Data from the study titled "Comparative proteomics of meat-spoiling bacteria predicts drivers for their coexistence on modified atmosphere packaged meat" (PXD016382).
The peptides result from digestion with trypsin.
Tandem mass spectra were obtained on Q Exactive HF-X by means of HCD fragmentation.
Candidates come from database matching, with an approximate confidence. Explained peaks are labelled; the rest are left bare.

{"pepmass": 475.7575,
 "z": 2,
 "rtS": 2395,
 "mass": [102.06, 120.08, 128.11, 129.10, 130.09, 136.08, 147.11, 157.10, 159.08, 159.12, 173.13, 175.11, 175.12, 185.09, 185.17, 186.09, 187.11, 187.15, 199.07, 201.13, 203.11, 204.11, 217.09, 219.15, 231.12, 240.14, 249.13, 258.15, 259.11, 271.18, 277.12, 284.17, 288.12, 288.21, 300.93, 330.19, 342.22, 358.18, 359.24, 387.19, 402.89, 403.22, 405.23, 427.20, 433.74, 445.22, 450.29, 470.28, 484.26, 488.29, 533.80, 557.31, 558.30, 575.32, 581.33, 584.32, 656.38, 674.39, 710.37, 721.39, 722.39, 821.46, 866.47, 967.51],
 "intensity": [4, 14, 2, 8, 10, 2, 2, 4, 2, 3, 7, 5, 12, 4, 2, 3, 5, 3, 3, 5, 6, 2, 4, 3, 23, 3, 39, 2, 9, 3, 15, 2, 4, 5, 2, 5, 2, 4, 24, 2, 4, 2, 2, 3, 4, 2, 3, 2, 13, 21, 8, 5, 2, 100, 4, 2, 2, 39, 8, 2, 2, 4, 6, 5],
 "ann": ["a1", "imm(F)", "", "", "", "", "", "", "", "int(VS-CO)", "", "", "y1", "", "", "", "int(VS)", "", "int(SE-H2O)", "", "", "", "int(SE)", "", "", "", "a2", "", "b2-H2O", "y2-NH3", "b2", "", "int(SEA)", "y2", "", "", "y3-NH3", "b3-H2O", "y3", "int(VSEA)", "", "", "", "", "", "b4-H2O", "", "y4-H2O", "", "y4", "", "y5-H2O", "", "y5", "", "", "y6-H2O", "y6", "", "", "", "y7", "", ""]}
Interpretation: EFVSEAIR, probability 99%
Modified residues: none; Explained intensity: 65%; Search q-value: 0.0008; Source protein: pyridoxal kinase (pdxK, A0AAW9K2D8); Measured neutral mass: 949.500 Da